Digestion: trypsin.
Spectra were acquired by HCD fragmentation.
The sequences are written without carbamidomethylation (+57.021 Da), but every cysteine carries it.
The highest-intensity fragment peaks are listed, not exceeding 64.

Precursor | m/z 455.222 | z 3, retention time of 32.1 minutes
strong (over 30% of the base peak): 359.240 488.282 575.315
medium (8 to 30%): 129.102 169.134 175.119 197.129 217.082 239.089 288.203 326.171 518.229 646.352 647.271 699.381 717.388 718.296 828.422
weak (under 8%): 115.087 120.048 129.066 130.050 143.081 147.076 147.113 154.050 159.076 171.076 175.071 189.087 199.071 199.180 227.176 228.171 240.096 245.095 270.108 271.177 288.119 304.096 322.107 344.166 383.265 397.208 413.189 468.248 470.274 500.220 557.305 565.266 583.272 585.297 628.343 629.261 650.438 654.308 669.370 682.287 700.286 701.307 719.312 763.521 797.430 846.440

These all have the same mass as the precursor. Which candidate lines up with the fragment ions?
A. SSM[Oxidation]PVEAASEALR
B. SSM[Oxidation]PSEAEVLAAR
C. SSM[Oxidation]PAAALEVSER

It is A, SSM[Oxidation]PVEAASEALR. Matched b and y ions stand at 12 for A, 3 for B and 3 for C.

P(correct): 0.99
Fragment ions: internal AA-CO = 115.087 | internal AA = 143.081 | a2 = 147.076 | internal AS = 159.076 | internal PV-CO = 169.134 | b2 = 175.071 | y1 = 175.119 | internal SE-CO = 189.087 | internal PV = 197.129 | internal SE-H2O = 199.071 | internal SE = 217.082 | internal M[Oxidation]P = 245.095 | internal ASE-H2O = 270.108 | y2-NH3 = 271.177 | internal ASE = 288.119 | y2 = 288.203 | b3-H2O = 304.096 | b3 = 322.107 | internal PVE = 326.171 | internal M[Oxidation]PV = 344.166 | y3 = 359.240 | internal PVEA = 397.208 | internal PVEAA = 468.248 | y4-H2O = 470.274 | y4 = 488.282 | b5-H2O = 500.220 | b5 = 518.229 | y5-H2O = 557.305 | y5 = 575.315 | b6-CH4SO = 583.272 | y6-H2O = 628.343 | b6-H2O = 629.261 | y6 = 646.352 | b6 = 647.271 | b7-CH4SO = 654.308 | y7-H2O = 699.381 | y7 = 717.388 | y8-H2O = 828.422 | y8 = 846.440